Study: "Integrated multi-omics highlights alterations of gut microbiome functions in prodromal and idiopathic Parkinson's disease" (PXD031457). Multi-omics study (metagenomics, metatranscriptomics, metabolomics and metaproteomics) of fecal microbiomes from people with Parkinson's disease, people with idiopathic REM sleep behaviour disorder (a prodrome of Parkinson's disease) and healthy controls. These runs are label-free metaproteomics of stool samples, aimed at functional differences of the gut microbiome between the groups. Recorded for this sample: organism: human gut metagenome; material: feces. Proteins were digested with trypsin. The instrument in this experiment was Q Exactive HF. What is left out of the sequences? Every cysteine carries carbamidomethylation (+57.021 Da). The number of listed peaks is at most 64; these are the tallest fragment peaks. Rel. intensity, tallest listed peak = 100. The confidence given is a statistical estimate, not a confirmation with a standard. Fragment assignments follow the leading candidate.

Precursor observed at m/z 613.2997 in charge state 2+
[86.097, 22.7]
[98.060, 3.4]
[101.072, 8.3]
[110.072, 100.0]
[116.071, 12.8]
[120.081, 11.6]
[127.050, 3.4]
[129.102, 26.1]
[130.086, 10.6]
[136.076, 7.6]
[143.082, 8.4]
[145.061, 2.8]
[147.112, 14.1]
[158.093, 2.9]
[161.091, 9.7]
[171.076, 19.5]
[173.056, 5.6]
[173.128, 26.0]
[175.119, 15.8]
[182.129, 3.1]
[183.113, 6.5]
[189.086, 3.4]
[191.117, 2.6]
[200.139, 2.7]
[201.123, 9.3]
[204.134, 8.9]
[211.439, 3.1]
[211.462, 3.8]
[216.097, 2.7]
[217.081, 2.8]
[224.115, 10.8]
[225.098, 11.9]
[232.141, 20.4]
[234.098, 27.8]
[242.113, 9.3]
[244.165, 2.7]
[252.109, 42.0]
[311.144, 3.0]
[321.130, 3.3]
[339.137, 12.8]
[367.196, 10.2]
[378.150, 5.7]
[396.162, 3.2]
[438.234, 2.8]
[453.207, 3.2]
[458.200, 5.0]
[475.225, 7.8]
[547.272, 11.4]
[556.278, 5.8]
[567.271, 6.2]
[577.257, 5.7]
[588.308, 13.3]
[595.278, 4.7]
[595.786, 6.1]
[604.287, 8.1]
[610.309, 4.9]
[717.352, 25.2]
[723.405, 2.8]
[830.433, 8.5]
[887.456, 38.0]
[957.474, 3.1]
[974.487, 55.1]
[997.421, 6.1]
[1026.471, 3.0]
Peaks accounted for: 86.097 = imm L/I, 110.072 = imm H, 127.050 = internal-SG-H2O, 145.061 = internal-SG, 158.093 = y_1-NH3, 175.119 = y_1, 224.115 = a_3, 225.098 = internal-HS, 232.141 = y_2, 234.098 = b_3-H2O, 252.109 = b_3, 311.144 = a_4, 321.130 = b_4-H2O, 339.137 = b_4, 378.150 = b_5-H2O, 396.162 = b_5, 458.200 = y_4-NH3, 475.225 = y_4, 547.272 = y_10-H2O^2+, 556.278 = y_10^2+, 588.308 = y_5, 604.287 = p-H2O^2+, 717.352 = y_6, 830.433 = y_7, 887.456 = y_8, 974.487 = y_9
Assignment: GGHSGLEINEGR (50%); or GGHSGIEINEGR (50%)
Leucine and isoleucine cannot be told apart here.
Observed mass: 1224.585 Da